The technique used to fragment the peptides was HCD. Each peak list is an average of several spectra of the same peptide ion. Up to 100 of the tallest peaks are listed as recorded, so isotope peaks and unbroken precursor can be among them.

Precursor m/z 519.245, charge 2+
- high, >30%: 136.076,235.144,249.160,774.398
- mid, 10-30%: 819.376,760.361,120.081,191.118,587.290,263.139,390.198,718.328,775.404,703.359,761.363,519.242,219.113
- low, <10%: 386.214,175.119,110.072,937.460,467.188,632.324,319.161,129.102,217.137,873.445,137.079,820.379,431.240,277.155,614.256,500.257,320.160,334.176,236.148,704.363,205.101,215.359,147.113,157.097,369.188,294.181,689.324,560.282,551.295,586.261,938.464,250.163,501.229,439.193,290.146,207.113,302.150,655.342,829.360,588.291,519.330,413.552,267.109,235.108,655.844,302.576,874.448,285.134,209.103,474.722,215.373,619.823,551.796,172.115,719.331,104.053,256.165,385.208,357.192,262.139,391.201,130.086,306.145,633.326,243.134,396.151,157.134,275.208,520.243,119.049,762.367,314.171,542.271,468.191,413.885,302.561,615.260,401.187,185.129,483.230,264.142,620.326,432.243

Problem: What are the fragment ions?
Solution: [(104.053, "imm M"), (120.081, "imm F"), (175.119, "y1+"), (191.118, "a2+"), (219.113, "b2+"), (302.150, "b3-H2O+"), (320.160, "b3+"), (369.188, "y3-NH3+"), (386.214, "y3+"), (401.187, "y7-H2O++"), (474.722, "y8-H2O++"), (483.230, "y4-NH3+"), (500.257, "y4+"), (519.242, "precursor++"), (587.290, "y5+"), (588.291, "y5+ M+1"), (718.328, "y6+"), (719.331, "y6+ M+1"), (819.376, "y7+"), (820.379, "y7+ M+1")]

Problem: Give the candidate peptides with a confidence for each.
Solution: AFTMSNPNR (very high)

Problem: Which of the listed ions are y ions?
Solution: y1, y3, y4, y5, y6 and y7.